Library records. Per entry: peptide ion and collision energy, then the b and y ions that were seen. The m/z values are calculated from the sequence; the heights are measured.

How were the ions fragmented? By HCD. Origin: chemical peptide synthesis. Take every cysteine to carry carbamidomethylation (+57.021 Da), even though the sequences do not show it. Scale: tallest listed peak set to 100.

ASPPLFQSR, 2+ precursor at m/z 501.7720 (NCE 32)
422.74 / 100 = y_7(2+)
747.41 / 44 = y_6
374.21 / 29 = y_6(2+)
537.28 / 10 = y_4
844.47 / 10 = y_7
650.36 / 9 = y_5
159.08 / 2 = b_2
390.21 / 2 = y_3
175.12 / 1 = y_1

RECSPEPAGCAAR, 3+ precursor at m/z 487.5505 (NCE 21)
351.67 / 100 = y_7(2+)
759.31 / 56 = b_6
702.34 / 47 = y_7
533.21 / 28 = b_4
534.25 / 17 = y_5
380.16 / 13 = b_6(2+)
315.64 / 10 = b_5(2+)
605.28 / 9 = y_6
428.68 / 6 = b_7(2+)
464.72 / 4 = y_9(2+)
446.18 / 3 = b_3
464.20 / 3 = b_8(2+)
477.22 / 3 = y_4
267.11 / 2 = b_4(2+)
317.19 / 2 = y_3
492.71 / 2 = b_9(2+)
831.38 / 1 = y_8
927.40 / 1 = b_8

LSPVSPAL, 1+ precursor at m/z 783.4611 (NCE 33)
300.19 / 100 = y_3
387.22 / 58 = y_4
583.34 / 36 = y_6
484.28 / 11 = b_5
203.14 / 10 = y_2
397.24 / 8 = b_4
670.38 / 7 = y_7
298.18 / 5 = b_3
201.12 / 3 = b_2
486.29 / 3 = y_5
652.37 / 3 = b_7
132.10 / 1 = y_1

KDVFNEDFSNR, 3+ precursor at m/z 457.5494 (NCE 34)
376.19 / 100 = y_3
523.26 / 82 = y_4
343.20 / 40 = b_3
638.29 / 36 = y_5
175.12 / 32 = y_1
289.16 / 25 = y_2
490.27 / 21 = b_4
244.13 / 17 = b_2
604.31 / 10 = b_5
848.38 / 8 = b_7
767.33 / 6 = y_6
262.13 / 5 = y_4(2+)
733.35 / 4 = b_6

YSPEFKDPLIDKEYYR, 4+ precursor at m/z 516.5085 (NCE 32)
598.82 / 100 = y_9(2+)
604.98 / 64 = y_14(3+)
873.41 / 58 = y_6
630.29 / 41 = y_4
501.25 / 33 = y_3
793.91 / 33 = y_12(2+)
251.10 / 29 = b_2
758.38 / 27 = y_5
986.49 / 26 = y_7
656.33 / 20 = y_10(2+)
493.75 / 19 = y_7(2+)
379.70 / 18 = y_5(2+)
550.29 / 18 = y_8(2+)
1196.63 / 18 = y_9
175.12 / 16 = y_1
437.21 / 14 = y_6(2+)
633.99 / 14 = y_15(3+)
720.38 / 14 = y_11(2+)
858.44 / 13 = y_13(2+)
338.18 / 11 = y_2
1311.66 / 8 = y_10
399.55 / 5 = y_9(3+)
529.61 / 5 = y_12(3+)

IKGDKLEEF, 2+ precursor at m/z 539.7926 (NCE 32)
837.40 / 100 = y_7
166.09 / 78 = y_1
483.25 / 67 = y_8(2+)
457.25 / 53 = b_8(2+)
965.49 / 33 = y_8
414.23 / 30 = b_4
392.73 / 25 = b_7(2+)
784.46 / 24 = b_7
913.50 / 21 = b_8
242.19 / 13 = b_2
295.13 / 8 = y_2
542.33 / 8 = b_5
665.35 / 6 = y_5
655.41 / 4 = b_6